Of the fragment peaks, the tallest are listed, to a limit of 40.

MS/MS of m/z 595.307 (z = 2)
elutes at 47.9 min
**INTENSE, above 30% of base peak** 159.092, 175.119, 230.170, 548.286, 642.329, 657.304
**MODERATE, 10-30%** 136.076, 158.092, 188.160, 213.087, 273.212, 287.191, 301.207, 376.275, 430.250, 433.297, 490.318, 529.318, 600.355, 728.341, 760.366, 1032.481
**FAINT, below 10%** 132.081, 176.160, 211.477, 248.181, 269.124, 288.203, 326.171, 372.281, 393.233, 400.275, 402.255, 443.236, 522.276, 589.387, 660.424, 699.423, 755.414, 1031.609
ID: (+229.16)-AEPDIMER 99%
PTMs: a TMT 6/10/11-plex tag on the N-terminus
Calculated mass: 1188.6012 Da
Matched intensity: 47%
Bond coverage: 5 of 7
Protein: Peroxisomal sarcosine oxidase (Pipox, Q9D826)
Location: 311-318
Taxon: Mus musculus
Observed mass: 1188.599 Da
Marked peaks: y1-NH3 = 158.092, y1 = 175.119, whole tag = 230.170, a1 = 273.212, b1 = 301.207, internal PDI = 326.171, a2 = 402.255, b2 = 430.250, y4 = 548.286, b4 = 642.329, b5 = 755.414, y6 = 760.366

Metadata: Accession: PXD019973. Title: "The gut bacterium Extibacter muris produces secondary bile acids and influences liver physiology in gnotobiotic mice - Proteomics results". Sample: Mus musculus. Enzyme: trypsin. The instrument in this experiment was Q Exactive HF.